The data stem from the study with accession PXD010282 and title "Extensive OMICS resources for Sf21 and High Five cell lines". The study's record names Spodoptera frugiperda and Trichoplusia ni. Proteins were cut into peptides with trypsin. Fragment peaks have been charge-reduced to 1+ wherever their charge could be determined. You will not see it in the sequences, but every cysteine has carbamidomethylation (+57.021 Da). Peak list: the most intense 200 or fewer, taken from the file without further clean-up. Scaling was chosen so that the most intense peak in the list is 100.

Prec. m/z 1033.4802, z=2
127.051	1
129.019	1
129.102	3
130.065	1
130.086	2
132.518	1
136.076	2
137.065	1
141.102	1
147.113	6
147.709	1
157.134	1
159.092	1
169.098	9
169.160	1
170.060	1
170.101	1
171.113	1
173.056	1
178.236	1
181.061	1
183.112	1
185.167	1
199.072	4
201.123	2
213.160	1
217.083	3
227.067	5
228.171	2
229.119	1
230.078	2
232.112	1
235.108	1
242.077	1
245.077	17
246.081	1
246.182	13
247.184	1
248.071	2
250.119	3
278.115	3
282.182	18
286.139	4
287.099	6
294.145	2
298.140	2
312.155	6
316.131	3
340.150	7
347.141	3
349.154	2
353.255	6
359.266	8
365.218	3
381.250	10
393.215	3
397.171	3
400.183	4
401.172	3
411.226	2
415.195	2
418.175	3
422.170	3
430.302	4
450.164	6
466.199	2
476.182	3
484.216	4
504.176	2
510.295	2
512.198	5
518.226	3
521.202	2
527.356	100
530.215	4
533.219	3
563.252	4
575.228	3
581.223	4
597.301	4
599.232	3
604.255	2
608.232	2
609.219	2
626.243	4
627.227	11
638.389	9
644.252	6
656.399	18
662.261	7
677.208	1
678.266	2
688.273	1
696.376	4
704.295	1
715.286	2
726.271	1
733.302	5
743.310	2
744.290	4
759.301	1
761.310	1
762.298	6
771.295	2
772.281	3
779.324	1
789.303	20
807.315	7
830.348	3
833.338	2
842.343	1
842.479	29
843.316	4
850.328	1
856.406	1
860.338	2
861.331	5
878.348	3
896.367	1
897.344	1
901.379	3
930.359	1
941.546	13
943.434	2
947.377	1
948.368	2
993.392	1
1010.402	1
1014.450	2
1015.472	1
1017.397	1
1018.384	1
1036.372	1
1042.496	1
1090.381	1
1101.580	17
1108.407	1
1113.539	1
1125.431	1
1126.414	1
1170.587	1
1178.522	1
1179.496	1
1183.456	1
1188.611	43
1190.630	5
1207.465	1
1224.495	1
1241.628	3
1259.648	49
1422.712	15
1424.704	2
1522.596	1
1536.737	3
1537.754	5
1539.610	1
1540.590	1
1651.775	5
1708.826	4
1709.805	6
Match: EDIGDNYASCVWEPAIVK (prob. 0.99)
Calculated monoisotopic mass: 2064.9463 Da | Intensity explained: 76% | Bond coverage: 15 of 17 | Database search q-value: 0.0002 | Residues whose order the peaks leave open: E1-D2, I3-G4
Fragment ions: 129.102 [y1-H2O+], 130.086 [y1-NH3+], 136.076 [imm Y], 141.102 [internal PA-CO], 147.113 [y1+], 159.092 [imm W], 169.098 [internal PA], 170.101 [internal PA isotope], 171.113 [internal IG], 173.056 [internal GD], 185.167 [internal IV-CO], 201.123 [internal DI-CO], 213.160 [internal IV], 217.083 [a2+], 227.067 [b2-H2O+], 228.171 [y2-H2O+], 229.119 [internal DI], 230.078 [internal DN], 235.108 [internal YA], 245.077 [b2+], 246.081 [b2+ isotope], 246.182 [y2+], 247.184 [y2+ isotope], 248.071 [internal SC], 250.119 [internal NY-CO], 278.115 [internal NY], 282.182 [internal PAI], 286.139 [internal DIG], 287.099 [internal GDN], 298.140 [internal EPA], 316.131 [internal WE], 340.150 [b3-H2O+], 347.141 [internal SCV], 349.154 [internal NYA], 359.266 [y3+], 381.250 [internal PAIV], 397.171 [b4-H2O+], 400.183 [internal IGDN], 411.226 [internal EPAI], 415.195 [internal VWE], 418.175 [internal ASCV], 430.302 [y4+], 450.164 [internal GDNY], 484.216 [internal WEPA], 512.198 [b5-H2O+], 527.356 [y5+], 530.215 [b5+], 533.219 [internal SCVW], 575.228 [internal CVWE], 626.243 [b6-H2O+], 627.227 [b6-NH3+], 638.389 [y6-H2O+], 644.252 [b6+], 656.399 [y6+], 779.324 [a7+], 789.303 [b7-H2O+], 807.315 [b7+], 842.479 [y7+], 860.338 [b8-H2O+], 861.331 [b8-NH3+], 878.348 [b8+], 941.546 [y8+], 947.377 [b9-H2O+], 948.368 [b9-NH3+], 1101.580 [y9+], 1188.611 [y10+], 1207.465 [b11-NH3+], 1224.495 [b11+], 1241.628 [y11-H2O+], 1259.648 [y11+], 1422.712 [y12+], 1539.610 [b13+], 1651.775 [y14+]